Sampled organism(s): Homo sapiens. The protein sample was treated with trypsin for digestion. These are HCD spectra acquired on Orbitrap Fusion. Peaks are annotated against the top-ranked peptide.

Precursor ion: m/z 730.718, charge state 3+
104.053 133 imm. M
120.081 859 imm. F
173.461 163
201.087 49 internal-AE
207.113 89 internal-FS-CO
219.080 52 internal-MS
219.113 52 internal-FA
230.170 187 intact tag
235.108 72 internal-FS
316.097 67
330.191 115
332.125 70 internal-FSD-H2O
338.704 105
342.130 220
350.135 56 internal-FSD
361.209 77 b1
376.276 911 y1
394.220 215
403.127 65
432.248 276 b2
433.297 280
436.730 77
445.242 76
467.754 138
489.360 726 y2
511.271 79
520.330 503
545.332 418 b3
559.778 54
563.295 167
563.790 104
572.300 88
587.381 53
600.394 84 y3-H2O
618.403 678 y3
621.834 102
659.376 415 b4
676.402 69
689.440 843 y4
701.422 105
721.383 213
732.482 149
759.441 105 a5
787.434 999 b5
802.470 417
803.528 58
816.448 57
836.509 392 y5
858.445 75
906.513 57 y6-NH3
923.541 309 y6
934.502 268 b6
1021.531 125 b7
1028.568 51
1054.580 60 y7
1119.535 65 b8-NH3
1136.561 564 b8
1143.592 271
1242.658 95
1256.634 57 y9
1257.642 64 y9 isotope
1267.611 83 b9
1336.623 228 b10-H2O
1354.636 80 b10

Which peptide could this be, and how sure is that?
[+229.1629]-MALNQFSDMSFAEIK[+229.1629], 99%

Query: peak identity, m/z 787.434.
Peak at m/z 787.434, assigned b5: the first 5 residues (MALNQ), charge 1+.